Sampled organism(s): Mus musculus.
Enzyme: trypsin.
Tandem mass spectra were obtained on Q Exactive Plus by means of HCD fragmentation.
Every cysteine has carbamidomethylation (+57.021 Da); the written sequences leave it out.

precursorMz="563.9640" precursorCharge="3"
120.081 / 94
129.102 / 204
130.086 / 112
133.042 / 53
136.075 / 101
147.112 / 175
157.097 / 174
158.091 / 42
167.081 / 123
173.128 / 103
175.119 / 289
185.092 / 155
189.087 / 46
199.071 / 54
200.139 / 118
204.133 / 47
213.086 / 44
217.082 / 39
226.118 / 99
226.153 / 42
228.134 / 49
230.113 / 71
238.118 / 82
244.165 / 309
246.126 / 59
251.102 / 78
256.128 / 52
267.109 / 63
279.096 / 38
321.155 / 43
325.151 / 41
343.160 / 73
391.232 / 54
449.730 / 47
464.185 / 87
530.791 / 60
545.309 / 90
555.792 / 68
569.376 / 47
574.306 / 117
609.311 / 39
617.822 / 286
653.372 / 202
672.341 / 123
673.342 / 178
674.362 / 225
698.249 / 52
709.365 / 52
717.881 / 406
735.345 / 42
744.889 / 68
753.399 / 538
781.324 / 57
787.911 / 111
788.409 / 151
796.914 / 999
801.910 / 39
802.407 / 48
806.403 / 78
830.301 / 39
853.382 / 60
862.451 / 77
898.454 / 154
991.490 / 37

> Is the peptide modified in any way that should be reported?
No, none to report.

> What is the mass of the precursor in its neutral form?
1688.870 Da = 3 × (m/z − 1.00728).

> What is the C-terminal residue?
Arginine, R.

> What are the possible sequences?
#1 PSASLSSHNRPPVQGR 99%

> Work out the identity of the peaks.
m/z 157.097: a2
m/z 158.091: y1-NH3
m/z 167.081: b2-H2O
m/z 175.119: y1
m/z 185.092: b2
m/z 228.134: a3
m/z 238.118: b3-H2O
m/z 256.128: b3
m/z 325.151: b4-H2O
m/z 343.160: b4
m/z 530.791: y9^2
m/z 574.306: y10^2
m/z 609.311: y11-NH3^2
m/z 617.822: y11^2
m/z 653.372: y6
m/z 674.362: y12^2
m/z 709.365: y13-NH3^2
m/z 717.881: y13^2
m/z 744.889: y14-NH3^2
m/z 753.399: y14^2
m/z 787.911: y15-H2O^2
m/z 788.409: y15-NH3^2
m/z 796.914: y15^2

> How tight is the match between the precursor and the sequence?
Since the calculated m/z is 563.9642, the error works out to -0.3 ppm.

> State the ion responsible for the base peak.
For m/z 796.914, the assignment is y15^2: the last 15 residues (SASLSSHNRPPVQGR), charge 2+.